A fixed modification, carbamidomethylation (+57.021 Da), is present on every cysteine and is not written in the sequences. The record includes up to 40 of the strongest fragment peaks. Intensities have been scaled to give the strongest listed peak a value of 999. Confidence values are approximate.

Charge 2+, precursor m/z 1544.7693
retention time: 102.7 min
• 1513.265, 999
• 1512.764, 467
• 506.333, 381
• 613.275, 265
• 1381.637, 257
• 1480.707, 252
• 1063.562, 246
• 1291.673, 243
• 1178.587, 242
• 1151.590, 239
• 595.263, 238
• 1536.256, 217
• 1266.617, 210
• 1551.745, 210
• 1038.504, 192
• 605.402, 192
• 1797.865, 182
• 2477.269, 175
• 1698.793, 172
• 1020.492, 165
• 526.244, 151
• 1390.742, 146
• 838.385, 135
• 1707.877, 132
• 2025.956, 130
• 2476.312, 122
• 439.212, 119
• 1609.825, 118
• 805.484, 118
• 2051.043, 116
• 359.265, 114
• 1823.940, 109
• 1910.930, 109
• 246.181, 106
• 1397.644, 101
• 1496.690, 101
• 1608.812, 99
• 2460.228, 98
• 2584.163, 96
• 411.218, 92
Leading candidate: VMAHSSPQSILDDVAM[Oxidation]VLDEEAEVFIVK
Chance of being right: 99%
Not ruled out: nothing close
Mods: oxidation on M16 | Error: +3.1 ppm | Explained intensity: 90% | Backbone bonds with an ion: 19 of 27 | Protein's organism: Homo sapiens | Order not fixed by the main ion series: V1-H4, P7-Q8, S9-I10, A22-E23, V27-K28
Peak labels: 246.181 y2, 359.265 y3, 506.333 y4, 605.402 y5, 805.484 y7, 1063.562 y9, 1178.587 y10, 1291.673 y11, 1390.742 y12, 1608.812 y14, 1707.877 y15, 2051.043 y18, 439.212 b4, 526.244 b5, 613.275 b6, 838.385 b8, 1038.504 b10, 1151.590 b11, 1266.617 b12, 1381.637 b13, 1480.707 b14, 1551.745 b15, 1698.793 b16, 1797.865 b17, 1910.930 b18, 2025.956 b19, 595.263 b6-H2O, 1020.492 b10-H2O, 411.218 a4, 1512.764 prec-CH4SO++, 1536.256 prec-NH3++, 1513.265 prec-CH4SO++ iso1, 1609.825 y14 iso1

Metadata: Sample species: Homo sapiens. Experimental condition: strain: U2OS; treatment: hydroxyurea; time: 24 h; extract: His10-SUMO-2 conjugate purification (denaturing). Proteolytic enzyme: trypsin. Which fragmentation method? HCD.